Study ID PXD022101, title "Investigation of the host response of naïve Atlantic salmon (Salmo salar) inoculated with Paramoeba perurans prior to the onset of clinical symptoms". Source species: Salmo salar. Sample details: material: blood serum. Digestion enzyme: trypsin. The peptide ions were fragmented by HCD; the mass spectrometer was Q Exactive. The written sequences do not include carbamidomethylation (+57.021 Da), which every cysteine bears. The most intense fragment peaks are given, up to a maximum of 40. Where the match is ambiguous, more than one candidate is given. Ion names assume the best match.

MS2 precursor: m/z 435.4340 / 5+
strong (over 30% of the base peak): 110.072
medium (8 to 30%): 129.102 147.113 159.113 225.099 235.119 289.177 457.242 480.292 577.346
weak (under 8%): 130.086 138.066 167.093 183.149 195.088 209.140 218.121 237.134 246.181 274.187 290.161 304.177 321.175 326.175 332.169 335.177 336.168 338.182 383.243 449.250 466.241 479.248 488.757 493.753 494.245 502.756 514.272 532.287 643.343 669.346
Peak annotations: imm(H) 110.072, y1-H2O+ 129.102, y1-NH3+ 130.086, y1+ 147.113, internal GH-CO 167.093, internal GH 195.088, internal HV-CO 209.140, b4++ 218.121, b2+ 225.099, internal PH 235.119, internal HV 237.134, y2+ 246.181, y5++ 289.177, b6-H2O++ 326.175, internal PPH 332.169, b6++ 335.177, internal HPT 336.168, b3+ 338.182, y3+ 383.243, y9++ 479.248, y4+ 480.292, b9-H2O++ 493.753, b9++ 502.756, b5-H2O+ 514.272, b5+ 532.287, y5+ 577.346, b6+ 669.346
Peptide: HSLPPHPTHVLGEGHPPHVK - 99%
Mods: none | Molecular formula: C99H149N31O25 | Precursor mass error: -0.2 ppm | Bond coverage: 12 of 19 | Source protein: Alpha-2-HS-glycoprotein 1 (ahsg1, A0A1S3KKE9) | Protein positions: 377-396